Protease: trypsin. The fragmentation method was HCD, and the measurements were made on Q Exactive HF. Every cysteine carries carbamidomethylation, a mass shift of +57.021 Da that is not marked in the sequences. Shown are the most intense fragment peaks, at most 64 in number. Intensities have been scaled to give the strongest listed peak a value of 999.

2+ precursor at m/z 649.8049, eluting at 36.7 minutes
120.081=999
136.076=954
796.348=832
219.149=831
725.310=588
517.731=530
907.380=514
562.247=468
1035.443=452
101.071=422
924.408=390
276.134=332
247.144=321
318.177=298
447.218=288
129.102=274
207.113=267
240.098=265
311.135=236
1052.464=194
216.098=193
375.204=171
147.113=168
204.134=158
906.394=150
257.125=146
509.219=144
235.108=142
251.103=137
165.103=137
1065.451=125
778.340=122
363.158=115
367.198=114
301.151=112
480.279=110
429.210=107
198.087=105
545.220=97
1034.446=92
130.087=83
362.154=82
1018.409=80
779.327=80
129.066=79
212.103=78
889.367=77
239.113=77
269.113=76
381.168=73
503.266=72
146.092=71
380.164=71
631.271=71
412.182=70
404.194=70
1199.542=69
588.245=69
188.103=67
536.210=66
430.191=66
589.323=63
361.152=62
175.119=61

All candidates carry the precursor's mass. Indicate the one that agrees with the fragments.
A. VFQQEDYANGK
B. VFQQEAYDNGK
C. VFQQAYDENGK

Answer: C
The b and y ions that match come to 10 for A, 10 for B and 14 for C.

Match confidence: high
Fragment assignments:
101.071	imm Q
120.081	imm F
129.102	y1-H2O
130.087	y1-NH3
136.076	imm Y
147.113	y1
204.134	y2
207.113	int. AY-CO
219.149	a2
235.108	int. AY
247.144	b2
257.125	int. QQ
276.134	int. FQ
301.151	y3-NH3
318.177	y3
363.158	y6++
375.204	b3
404.194	int. FQQ
429.210	y4-H2O
430.191	y4-NH3
447.218	y4
503.266	b4
517.731	y9-H2O++
545.220	y5-NH3
562.247	y5
725.310	y6
778.340	y7-H2O
779.327	y7-NH3
796.348	y7
906.394	y8-H2O
907.380	y8-NH3
924.408	y8
1034.446	y9-H2O
1035.443	y9-NH3
1052.464	y9
1199.542	y10